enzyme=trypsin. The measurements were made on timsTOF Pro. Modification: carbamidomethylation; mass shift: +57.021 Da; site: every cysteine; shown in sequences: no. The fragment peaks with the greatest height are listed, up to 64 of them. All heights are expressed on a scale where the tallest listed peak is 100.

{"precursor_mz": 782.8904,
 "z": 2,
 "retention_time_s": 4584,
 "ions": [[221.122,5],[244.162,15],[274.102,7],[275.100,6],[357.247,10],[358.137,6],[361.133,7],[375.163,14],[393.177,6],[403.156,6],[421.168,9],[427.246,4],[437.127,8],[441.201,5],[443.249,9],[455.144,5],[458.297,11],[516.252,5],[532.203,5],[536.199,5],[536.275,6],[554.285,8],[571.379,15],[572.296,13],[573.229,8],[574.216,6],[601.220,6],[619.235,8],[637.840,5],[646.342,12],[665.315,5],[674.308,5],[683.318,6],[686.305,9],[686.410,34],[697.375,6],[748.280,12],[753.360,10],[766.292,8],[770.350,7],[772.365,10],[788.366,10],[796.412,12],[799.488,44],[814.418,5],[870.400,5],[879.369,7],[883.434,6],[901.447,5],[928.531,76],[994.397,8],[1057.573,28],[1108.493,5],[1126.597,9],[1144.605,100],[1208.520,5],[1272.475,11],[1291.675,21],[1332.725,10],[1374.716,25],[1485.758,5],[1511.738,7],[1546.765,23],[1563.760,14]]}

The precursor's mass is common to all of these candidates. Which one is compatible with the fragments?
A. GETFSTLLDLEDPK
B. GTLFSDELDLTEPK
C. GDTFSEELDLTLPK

C, which is GDTFSEELDLTLPK. The counts of b and y ions that match are 1 for A, 1 for B and 17 for C.

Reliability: confident, 99%
Peak identities: 244.162: y2+, 274.102: b3+, 357.247: y3+, 393.177: a4+, 403.156: b4-H2O+, 421.168: b4+, 443.249: internal-LDLT, 458.297: y4+, 571.379: y5+, 619.235: b6-H2O+, 646.342: y11++, 686.410: y6+, 748.280: b7-H2O+, 766.292: b7+, 799.488: y7+, 879.369: b8+, 928.531: y8+, 994.397: b9+, 1057.573: y9+, 1126.597: y10-H2O+, 1144.605: y10+, 1208.520: b11+, 1291.675: y11+, 1374.716: y12-H2O+